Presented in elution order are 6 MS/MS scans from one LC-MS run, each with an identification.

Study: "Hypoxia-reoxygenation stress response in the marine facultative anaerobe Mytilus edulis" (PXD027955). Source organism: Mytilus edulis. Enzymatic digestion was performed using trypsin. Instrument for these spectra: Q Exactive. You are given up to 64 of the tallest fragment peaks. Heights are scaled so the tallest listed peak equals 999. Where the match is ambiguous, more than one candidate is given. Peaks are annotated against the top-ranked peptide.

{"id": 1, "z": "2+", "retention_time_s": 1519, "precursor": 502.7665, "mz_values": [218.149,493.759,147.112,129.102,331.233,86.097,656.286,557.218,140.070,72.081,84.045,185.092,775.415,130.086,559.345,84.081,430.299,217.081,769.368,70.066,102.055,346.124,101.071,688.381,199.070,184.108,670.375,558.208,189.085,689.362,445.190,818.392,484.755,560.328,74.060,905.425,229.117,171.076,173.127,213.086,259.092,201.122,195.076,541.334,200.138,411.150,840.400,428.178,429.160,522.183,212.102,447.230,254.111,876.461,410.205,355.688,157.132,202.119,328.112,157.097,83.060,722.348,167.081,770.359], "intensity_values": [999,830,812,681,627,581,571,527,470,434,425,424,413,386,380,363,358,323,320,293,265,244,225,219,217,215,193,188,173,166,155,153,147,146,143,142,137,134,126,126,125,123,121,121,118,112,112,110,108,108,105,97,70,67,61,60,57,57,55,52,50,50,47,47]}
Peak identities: 147.112 y1, 218.149 y2, 331.233 y3, 430.299 y4, 559.345 y5, 688.381 y6, 775.415 y7, 876.461 y8, 129.102 y1-H2O, 130.086 y1-NH3, 200.138 y2-H2O, 201.122 y2-NH3, 541.334 y5-H2O, 670.375 y6-H2O, 212.102 b2-H2O, 213.086 b2-NH3, 428.178 b4-H2O, 429.160 b4-NH3, 557.218 b5-H2O, 558.208 b5-NH3, 656.286 b6-H2O, 769.368 b7-H2O, 770.359 b7-NH3, 840.400 b8-H2O, 101.071 a1, 202.119 a2, 493.759 parent-H2O++, 171.076 int TS-H2O, 189.085 int TS, 199.070 int SE-H2O, 217.081 int SE, 229.117 int EV, 259.092 int EE, 328.112 int SEE-H2O, 346.124 int SEE, 445.190 int SEEV, 72.081 imm. V, 74.060 imm. T, 84.045 imm. E-H2O, 84.081 imm. K-NH3, 86.097 imm. L/I, 102.055 imm. E
Best candidate: QTSEEVLAK
Assignment confidence: firm, 99%
Other candidates: n/a
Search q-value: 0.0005

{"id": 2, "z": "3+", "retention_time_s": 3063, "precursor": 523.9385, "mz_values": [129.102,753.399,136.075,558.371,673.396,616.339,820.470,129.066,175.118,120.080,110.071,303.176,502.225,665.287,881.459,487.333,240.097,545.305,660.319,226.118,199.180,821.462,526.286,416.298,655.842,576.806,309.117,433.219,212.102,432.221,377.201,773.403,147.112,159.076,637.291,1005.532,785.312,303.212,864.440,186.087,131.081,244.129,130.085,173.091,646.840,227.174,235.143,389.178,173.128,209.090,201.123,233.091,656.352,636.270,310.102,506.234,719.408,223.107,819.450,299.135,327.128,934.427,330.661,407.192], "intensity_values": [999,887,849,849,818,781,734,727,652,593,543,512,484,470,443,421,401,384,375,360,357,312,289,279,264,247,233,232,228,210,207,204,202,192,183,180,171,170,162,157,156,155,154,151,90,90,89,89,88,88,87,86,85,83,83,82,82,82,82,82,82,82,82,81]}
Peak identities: 175.118 y1, 303.212 y2, 416.298 y3, 487.333 y4, 558.371 y5, 673.396 y6, 820.470 y7, 244.129 b2, 407.192 b3, 226.118 b2-H2O, 389.178 b3-H2O, 120.080 imm. F, 136.075 imm. Y
Best candidate: DKYSAGQFDAAIKR
Assignment confidence: firm, 99%
Other candidates: n/a
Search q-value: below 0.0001

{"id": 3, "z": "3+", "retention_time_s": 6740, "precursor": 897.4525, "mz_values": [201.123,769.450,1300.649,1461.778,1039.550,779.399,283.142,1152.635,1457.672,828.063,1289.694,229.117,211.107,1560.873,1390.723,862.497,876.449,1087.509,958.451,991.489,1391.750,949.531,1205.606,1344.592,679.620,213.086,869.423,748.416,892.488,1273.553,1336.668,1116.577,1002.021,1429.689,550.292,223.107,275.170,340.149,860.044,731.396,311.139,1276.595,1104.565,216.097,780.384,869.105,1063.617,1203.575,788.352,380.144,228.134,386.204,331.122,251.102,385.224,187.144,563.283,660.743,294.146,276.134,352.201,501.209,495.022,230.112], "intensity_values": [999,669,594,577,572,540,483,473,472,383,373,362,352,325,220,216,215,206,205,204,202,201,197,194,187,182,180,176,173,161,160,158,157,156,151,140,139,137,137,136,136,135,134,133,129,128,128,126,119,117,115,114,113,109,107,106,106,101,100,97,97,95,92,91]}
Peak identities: 275.170 y2, 550.292 y4, 779.399 y6, 892.488 y7, 1039.550 y8, 1152.635 y9, 1289.694 y10, 1390.723 y11, 1461.778 y12, 731.396 y12++, 1560.873 y13, 1002.021 y17++, 1116.577 y19++, 229.117 b2, 386.204 y3-NH3, 211.107 b2-H2O, 340.149 b3-H2O, 201.123 a2, 216.097 int TN, 228.134 int NL, 230.112 int TQ, 276.134 int QF, 331.122 int TND
Best candidate: EVETNDTNNLVATHIFITQFQQK
Assignment confidence: firm, 99%
Other candidates: n/a
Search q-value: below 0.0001

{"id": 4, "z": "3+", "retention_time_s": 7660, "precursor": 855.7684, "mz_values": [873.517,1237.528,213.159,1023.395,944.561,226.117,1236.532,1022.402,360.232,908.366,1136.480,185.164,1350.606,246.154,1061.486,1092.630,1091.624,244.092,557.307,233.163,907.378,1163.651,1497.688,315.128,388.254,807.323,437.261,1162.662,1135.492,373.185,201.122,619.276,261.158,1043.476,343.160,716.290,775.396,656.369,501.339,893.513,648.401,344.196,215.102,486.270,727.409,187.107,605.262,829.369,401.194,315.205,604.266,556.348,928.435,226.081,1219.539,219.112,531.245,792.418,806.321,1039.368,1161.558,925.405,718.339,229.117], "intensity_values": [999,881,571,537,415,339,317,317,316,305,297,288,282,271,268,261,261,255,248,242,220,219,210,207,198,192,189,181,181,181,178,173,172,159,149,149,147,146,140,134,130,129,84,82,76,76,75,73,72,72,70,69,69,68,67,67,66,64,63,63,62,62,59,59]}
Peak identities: 388.254 y4, 501.339 y5, 648.401 y6, 873.517 y8, 437.261 y8++, 944.561 y9, 1091.624 y10, 1162.662 y11, 229.117 b2, 619.276 b5, 1061.486 b9, 531.245 b9++, 716.290 b6-H2O, 829.369 b7-H2O, 928.435 b8-H2O, 1043.476 b9-H2O, 201.122 a2, 315.128 int NEA, 343.160 int VNE, 373.185 int PQF, 486.270 int PQFL, 557.307 int PQFLA, 1092.630 y10 isotope
Best candidate: EVKDM(ox)DIVDVNEAFAPQFLAVAK
Assignment confidence: good, 90%
Other candidates: n/a
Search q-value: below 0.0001

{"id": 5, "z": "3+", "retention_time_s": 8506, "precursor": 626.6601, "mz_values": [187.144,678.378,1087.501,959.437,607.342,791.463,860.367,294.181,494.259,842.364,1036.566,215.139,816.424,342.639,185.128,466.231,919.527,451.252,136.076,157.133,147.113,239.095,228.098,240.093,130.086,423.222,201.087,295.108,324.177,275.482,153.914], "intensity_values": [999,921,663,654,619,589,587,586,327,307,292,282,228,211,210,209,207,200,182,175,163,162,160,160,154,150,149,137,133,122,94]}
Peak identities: 147.113 y1, 294.181 y2, 423.222 y3, 494.259 y4, 607.342 y5, 678.378 y6, 791.463 y7, 919.527 y8, 860.367 b8, 959.437 b9, 1087.501 b10, 130.086 y1-NH3, 842.364 b8-H2O, 157.133 int LA-CO, 185.128 int LA, 201.087 int AE
Best candidate: DGTDLRDSVQLALAEFK
Assignment confidence: firm, 99%
Other candidates: n/a
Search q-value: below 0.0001

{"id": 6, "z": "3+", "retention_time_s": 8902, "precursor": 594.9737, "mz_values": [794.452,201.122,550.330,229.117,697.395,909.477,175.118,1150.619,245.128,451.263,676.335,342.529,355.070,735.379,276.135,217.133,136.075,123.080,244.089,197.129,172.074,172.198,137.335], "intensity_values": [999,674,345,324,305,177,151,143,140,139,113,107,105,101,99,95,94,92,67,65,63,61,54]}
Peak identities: 175.118 y1, 451.263 y3, 550.330 y4, 697.395 y5, 794.452 y6, 909.477 y7, 1150.619 y9, 229.117 b2, 201.122 a2, 217.133 int PF-CO, 245.128 int PF, 276.135 int FQ, 136.075 imm. Y
Best candidate: DLEFQLQDPFVLYR
Assignment confidence: firm, 99%
Other candidates: n/a
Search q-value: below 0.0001